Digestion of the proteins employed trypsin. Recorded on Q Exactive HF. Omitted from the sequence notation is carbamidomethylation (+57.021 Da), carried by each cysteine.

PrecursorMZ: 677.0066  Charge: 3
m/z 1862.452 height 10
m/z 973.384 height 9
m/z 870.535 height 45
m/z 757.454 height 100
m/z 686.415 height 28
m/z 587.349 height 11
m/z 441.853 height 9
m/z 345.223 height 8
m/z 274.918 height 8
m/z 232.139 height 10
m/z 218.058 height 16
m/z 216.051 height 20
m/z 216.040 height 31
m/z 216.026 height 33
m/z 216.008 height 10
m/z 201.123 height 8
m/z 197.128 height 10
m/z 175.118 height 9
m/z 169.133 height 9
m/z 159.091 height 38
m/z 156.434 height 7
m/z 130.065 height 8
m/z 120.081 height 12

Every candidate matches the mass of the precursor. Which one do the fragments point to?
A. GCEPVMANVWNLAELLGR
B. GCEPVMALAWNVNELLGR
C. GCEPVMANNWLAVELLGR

C, i.e. GCEPVMANNWLAVELLGR. The number of matched b and y ions is 5 for A, 5 for B and 9 for C.

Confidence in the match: high, 99%
Fragment ions: y1 at 175.118, y2 at 232.139, y3 at 345.223, y5 at 587.349, y6 at 686.415, y7 at 757.454, y8 at 870.535, b2 at 218.058, b9 at 973.384, int. PV-CO at 169.133, int. PV at 197.128, imm W at 159.091